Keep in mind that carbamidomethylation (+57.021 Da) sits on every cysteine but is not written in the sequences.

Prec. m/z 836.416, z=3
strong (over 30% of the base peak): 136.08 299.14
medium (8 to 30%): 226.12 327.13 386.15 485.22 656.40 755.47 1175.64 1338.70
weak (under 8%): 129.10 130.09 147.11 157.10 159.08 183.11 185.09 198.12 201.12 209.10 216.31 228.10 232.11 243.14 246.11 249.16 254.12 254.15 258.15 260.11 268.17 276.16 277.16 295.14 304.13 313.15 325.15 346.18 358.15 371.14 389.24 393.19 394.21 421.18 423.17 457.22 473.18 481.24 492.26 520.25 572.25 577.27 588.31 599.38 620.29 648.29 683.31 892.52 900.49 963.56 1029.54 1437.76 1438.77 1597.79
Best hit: YYLSASPQCVYPDAHVGPLLEK (99%)
PTMs: only the fixed ones
Elemental formula: C115H171N27O34S
Intensity explained: 88%
Protein's organism: Candida parapsilosis
Observed mass: 2506.226 Da
Residues whose order the peaks leave open: L3-Q8, P12-D13, P18-L19
Peak identities: {"129.10": "y1-H2O", "130.09": "y1-NH3", "136.08": "Imm-Y", "147.11": "y1", "157.10": "VG internal", "159.08": "SA internal", "183.11": "LS-H2O internal", "185.09": "SP internal", "198.12": "PQ-CO internal", "201.12": "LS internal", "209.10": "AH internal", "226.12": "PQ internal", "228.10": "SAS-H2O internal", "232.11": "CV-CO internal", "246.11": "SAS internal", "249.16": "YL-CO internal", "254.15": "VGP internal", "258.15": "y2-H2O", "260.11": "CV internal", "268.17": "GPL internal", "276.16": "y2", "277.16": "YL internal", "295.14": "SPQ-H2O internal", "299.14": "a2", "313.15": "SPQ internal", "327.13": "b2", "386.15": "PQC internal", "389.24": "y3", "421.18": "PDAH internal", "423.17": "CVY internal", "473.18": "SPQC internal", "485.22": "PQCV internal", "520.25": "PDAHV internal", "577.27": "PDAHVG internal", "599.38": "y5", "656.40": "y6", "755.47": "y7", "892.52": "y8", "963.56": "y9", "1175.64": "y11", "1338.70": "y12", "1437.76": "y13", "1438.77": "y13 iso1", "1597.79": "y14"}

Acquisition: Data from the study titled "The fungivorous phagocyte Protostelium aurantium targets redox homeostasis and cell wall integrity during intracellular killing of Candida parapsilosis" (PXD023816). The study's record names Lodderomyces parapsilosis and Planoprotostelium fungivorum. The study examines how the fungivorous amoeba Protostelium aurantium kills the pathogenic yeast Candida parapsilosis. Intracellular vesicles (cytoplasmic granules) of amoebae fed on C. parapsilosis were isolated, acid-extracted and analysed by proteomics to identify fungolytic vesicular proteins. Amoebae sonicated; granule-enriched pellet extracted with 2% acetic acid, concentrated (10 kDa filter), reduced, alkylated, precipitated, trypsin/LysC digested; nano-LC (Acclaim PepMap C18, 50 cm) on Q Exactive HF, positive mode, data-dependent Top15 HCD. Recorded for this sample: material: amoeba trophozoite cytoplasmic granules; medium: 2 mM phosphate buffer with Candida parapsilosis as food; extract: 2% acetic acid extract of membrane pellet, 10 kDa concentrated. Digestion enzyme: trypsin. Mass spectrometer used: Q Exactive HF.